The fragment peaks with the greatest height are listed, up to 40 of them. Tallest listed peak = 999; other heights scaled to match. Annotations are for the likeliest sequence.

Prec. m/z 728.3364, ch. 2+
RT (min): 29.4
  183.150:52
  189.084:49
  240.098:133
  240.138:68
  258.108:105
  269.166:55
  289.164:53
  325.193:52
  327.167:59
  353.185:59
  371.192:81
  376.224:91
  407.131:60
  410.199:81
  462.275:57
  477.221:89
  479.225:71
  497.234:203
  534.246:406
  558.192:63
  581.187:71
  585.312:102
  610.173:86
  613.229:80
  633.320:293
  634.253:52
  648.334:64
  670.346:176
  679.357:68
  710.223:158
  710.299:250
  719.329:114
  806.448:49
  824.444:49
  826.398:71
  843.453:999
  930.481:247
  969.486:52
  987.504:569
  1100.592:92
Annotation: 289.164 is y2 +NR, 477.221 is y4 +GM, 534.246 is y5 +G, 633.320 is y6 +V, 843.453 is y8 +PI, 930.481 is y9 +S, 987.504 is y10 +G, 1100.592 is y11 +L, 189.084 is b2 +ST, 613.229 is b6, 969.486 is y10-H2O, 585.312 is y12-H3PO4 2+, 258.108 is b3-H3PO4, 371.192 is b4-H3PO4, 824.444 is b9-H3PO4, 679.357 is parent-H3PO4 2+, 719.329 is parent-H2O 2+
Rank 1: STS[Phospho]LGSPIVGGMNR
Chance of being right: 0.75
Other possibilities: S[Phospho]TSLGSPIVGGMNR (0.15); ST[Phospho]SLGSPIVGGMNR (0.10)
The fragments leave the site open.
Neutral mass: 1454.658 Da

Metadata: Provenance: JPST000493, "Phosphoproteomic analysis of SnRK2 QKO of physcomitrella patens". Digestion protease: trypsin. The mass spectrometer used for acquisition was TripleTOF 5600.